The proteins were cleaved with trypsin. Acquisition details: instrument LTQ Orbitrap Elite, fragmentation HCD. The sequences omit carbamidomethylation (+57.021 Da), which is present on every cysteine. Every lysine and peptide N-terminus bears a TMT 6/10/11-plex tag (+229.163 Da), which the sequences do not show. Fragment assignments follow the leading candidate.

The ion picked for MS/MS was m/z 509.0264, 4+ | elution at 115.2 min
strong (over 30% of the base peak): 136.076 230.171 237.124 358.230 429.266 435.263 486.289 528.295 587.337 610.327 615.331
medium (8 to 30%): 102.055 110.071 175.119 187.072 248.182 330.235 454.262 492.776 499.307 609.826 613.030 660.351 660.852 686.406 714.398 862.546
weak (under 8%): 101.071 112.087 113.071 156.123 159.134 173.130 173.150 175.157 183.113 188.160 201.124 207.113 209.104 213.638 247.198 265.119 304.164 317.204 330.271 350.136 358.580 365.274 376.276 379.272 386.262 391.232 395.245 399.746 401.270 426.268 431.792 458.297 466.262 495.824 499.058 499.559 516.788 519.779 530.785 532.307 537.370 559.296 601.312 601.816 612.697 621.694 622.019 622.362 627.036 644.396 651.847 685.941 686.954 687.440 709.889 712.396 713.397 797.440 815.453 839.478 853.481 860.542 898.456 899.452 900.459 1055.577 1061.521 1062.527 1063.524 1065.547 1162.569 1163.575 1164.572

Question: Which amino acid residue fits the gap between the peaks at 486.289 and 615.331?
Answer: Peak-to-peak difference 129.042; matches glutamate (E), residue mass 129.043.

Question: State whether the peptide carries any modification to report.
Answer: No, none to report.

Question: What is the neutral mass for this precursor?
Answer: First m/z − 1.00728, then × 4: 2032.076 Da.

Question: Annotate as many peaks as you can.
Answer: 101.071 immonium Q; 102.055 immonium E; 110.071 immonium H; 112.087 immonium R-NH3; 136.076 immonium Y; 173.130 VT-CO internal; 175.119 y1; 183.113 VT-H2O internal; 187.072 GE internal; 201.124 VT internal; 209.104 AH internal; 230.171 tag ion; 237.124 TY-CO internal; 265.119 TY internal; 304.164 y2; 330.235 a1; 350.136 YAD internal; 358.230 b1; 391.232 y4-NH3++; 399.746 y4++; 401.270 a2; 429.266 b2; 435.263 y5++; 458.297 a3; 486.289 b3; 492.776 y6++; 519.779 y7-NH3++; 528.295 y7++; 559.296 y13+++; 587.337 a4; 601.312 y8-NH3++; 601.816 y8-NH3++ isotope; 609.826 y8++; 610.327 y8++ isotope; 615.331 b4; 644.396 y3-NH3; 660.351 y9++; 660.852 y9++ isotope; 686.406 a5; 709.889 y10++; 714.398 b5; 797.440 b6-H2O; 815.453 b6; 1055.577 y7; 1164.572 b9

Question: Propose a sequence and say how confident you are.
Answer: QAGEVTYADAHKER (99%)

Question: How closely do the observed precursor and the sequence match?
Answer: The mass error is +1.1 ppm, as the calculated m/z is 509.0259.

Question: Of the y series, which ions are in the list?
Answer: y1, y2, y4, y5, y6, y7, y8, y9, y10 and y13.

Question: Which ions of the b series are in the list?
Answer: b1, b2, b3, b4, b5, b6 and b9.

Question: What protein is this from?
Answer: Serine/arginine-rich splicing factor 6 (Srsf6, Q3TWW8), residues 132 to 145.